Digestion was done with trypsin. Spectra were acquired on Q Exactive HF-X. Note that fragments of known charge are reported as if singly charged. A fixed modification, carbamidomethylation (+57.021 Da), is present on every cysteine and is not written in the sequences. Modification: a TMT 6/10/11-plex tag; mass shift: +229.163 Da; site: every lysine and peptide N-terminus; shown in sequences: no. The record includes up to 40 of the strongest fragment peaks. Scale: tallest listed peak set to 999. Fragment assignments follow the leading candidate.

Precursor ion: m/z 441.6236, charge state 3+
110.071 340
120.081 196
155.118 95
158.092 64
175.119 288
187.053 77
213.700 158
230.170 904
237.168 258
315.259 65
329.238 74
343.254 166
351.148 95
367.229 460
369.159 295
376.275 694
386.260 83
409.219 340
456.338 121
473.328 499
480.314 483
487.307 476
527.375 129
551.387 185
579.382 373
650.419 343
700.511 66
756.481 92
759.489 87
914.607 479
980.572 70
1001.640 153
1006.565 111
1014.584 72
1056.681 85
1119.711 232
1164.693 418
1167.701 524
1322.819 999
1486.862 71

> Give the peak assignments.
y1 +K 376.275
y2 +P 473.328
y2++ 237.168
b1 +H 367.229
b2 +L 480.314
b3 +V 579.382
b4 +A 650.419
a3 551.387
imm H 110.071
tag ion 230.170

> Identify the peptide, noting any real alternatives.
HLVALSPK
Probability correct: 0.99

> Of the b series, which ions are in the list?
b1, b2, b3 and b4.

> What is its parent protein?
Corticosteroid-binding globulin (SERPINA6, P08185), residues 53 to 60.

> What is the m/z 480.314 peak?
The ion at m/z 480.314 is b2, corresponding to the first 2 residues (HL), charge 1+.